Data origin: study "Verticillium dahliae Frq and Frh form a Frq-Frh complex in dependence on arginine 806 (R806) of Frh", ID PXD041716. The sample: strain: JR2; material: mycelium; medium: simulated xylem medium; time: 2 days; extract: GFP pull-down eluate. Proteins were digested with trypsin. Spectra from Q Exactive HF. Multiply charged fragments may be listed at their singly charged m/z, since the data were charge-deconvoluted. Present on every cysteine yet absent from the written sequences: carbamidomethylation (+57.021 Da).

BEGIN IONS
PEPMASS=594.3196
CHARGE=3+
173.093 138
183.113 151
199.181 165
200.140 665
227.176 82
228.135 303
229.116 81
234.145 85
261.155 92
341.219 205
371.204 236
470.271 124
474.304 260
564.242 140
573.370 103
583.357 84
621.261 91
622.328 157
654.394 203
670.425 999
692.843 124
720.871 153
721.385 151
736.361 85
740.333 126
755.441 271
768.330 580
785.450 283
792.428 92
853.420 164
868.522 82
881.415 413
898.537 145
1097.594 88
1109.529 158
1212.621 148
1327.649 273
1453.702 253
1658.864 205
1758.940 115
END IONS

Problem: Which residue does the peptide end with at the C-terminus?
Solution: Residue: lysine (K).

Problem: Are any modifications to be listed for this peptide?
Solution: No, none to report.

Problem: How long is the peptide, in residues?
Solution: A total of 17 residues.

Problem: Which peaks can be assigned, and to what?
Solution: 234.145 [y2 +SK], 371.204 [y3 +H], 470.271 [y4 +V], 583.357 [y5 +L], 654.394 [y6 +A], 755.441 [y7 +T], 868.522 [y8 +L], 1097.594 [y11 +GGD], 1212.621 [y12 +D], 1327.649 [y13 +D], 720.871 [y14^2 +L], 228.135 [b2 +NL], 341.219 [b3 +I], 200.140 [a2]

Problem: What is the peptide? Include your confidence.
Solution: NLILDDGGDLTALVHSK [secure]

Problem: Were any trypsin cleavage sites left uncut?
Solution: No, none.

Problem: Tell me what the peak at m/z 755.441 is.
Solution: Ion: y7. m/z: 755.441. Corresponds to the last 7 residues (TALVHSK), charge 1+.

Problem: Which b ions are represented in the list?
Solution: b2 and b3.

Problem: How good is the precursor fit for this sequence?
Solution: Theory gives m/z 594.3195; the error is then +0.2 ppm.